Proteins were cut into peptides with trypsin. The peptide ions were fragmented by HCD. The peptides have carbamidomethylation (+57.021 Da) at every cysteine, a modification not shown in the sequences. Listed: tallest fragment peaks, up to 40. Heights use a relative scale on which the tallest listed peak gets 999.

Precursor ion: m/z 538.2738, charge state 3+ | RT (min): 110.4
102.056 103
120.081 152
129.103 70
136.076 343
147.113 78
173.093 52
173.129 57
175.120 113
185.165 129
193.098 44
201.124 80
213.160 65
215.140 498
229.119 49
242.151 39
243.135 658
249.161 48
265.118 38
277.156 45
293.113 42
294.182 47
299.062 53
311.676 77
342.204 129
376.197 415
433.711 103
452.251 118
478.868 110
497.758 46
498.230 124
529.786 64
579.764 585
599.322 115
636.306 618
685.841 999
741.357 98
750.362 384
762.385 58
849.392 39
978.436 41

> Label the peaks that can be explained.
685.841 y11++; 243.135 b2; 636.306 y10++; 579.764 y9++; 215.140 a2; 376.197 y6++; 750.362 y12++; 136.076 Imm-Y; 120.081 Imm-F; 185.165 internal-VL-CO; 342.204 b3; 498.230 y8++; 175.120 y1; 433.711 y7++; 102.056 Imm-E; 741.357 y12-H2O++; 201.124 internal-EV-CO; 311.676 y5++; 213.160 internal-VL; 229.119 internal-EV; 249.161 internal-LY-CO; 277.156 internal-LY; 293.113 internal-YE; 978.436 y8-NH3; 849.392 y7-NH3; 265.118 internal-YE-CO

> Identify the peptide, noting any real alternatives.
IEVLYEDEGFRSR
Assignment confidence: 99%
Not ruled out: none

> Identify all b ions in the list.
b2 and b3.

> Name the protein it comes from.
26S proteasome non-ATPase regulatory subunit 1 (PSMD1, Q99460), residues 45 to 57.